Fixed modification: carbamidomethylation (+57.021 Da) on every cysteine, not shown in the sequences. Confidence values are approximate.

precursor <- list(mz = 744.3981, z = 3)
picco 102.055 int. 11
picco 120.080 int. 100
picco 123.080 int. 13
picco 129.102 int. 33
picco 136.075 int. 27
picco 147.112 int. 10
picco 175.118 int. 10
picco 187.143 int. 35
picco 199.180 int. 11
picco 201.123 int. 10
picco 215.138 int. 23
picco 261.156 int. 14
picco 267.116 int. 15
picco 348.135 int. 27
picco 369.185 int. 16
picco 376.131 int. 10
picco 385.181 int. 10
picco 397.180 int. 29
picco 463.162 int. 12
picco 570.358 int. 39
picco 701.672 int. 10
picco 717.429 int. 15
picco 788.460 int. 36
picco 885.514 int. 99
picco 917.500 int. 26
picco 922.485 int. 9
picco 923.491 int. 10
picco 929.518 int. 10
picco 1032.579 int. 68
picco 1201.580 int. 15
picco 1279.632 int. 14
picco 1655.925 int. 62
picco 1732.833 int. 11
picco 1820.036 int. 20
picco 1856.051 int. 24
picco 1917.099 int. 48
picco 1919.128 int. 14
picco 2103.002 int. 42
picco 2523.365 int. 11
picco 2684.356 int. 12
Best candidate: no reliable match
Neutral mass: 2230.172 Da

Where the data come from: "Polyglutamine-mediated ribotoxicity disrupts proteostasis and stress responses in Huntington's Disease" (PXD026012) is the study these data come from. The study's record names Homo sapiens and Mus musculus. Experimental condition: method: HCD, Orbitrap MS/MS peak list (MaxQuant). The digest was prepared with trypsin. Where isotope peaks gave a fragment's charge, it was converted to its singly charged m/z.